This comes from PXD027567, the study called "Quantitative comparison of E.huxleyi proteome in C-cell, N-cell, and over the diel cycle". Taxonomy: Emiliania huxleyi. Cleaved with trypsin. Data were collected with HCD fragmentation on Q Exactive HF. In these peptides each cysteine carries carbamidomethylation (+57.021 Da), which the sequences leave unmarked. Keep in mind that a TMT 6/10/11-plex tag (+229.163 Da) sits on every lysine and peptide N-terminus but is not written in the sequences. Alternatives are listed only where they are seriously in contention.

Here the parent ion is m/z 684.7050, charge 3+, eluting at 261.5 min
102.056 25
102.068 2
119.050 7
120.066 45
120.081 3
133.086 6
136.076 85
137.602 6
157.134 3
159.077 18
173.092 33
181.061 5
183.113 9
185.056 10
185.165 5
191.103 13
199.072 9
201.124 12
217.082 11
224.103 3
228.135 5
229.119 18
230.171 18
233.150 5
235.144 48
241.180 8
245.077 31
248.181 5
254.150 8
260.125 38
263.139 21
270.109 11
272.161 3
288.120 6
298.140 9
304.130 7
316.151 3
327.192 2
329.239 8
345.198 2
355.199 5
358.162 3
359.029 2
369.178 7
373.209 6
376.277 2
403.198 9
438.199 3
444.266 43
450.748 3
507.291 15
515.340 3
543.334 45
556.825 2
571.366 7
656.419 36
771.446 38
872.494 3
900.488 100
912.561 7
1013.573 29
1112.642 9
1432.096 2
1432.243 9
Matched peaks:
y1: 120.066
y2: 191.103
b1: 329.239
b2: 444.266
b3: 543.334
b4: 656.419
b5: 771.446
b6: 900.488
b7: 1013.573
b8: 1112.642
y1-H2O: 102.056
y2-H2O: 173.092
y3-H2O: 260.125
y4-H2O: 373.209
a3: 515.340
a6: 872.494
int. SA: 159.077
int. IS-H2O: 183.113
int. ES-H2O: 199.072
int. IS: 201.124
int. ES: 217.082
int. LD: 229.119
int. VY-CO: 235.144
int. DE: 245.077
int. SAI-H2O: 254.150
int. VY: 263.139
int. ESA-H2O: 270.109
int. SAI: 272.161
int. ESA: 288.120
int. VES-H2O: 298.140
int. VES: 316.151
int. LDE: 358.162
Imm-Y: 136.076
whole tag: 230.171
Best hit: VDVLDELVYVESAISAT [0.99]
Modified residues: only the fixed ones | Theoretical neutral mass: 2051.0877 Da | Precursor mass error: +2.7 ppm | Intensity explained: 83% | Bonds covered: 10 of 16 | Protein: Phosphoribulokinase, chloroplastic (EMIHUDRAFT_432636, R1E1E6) | Residues: 312-328 | Taxon: Emiliania huxleyi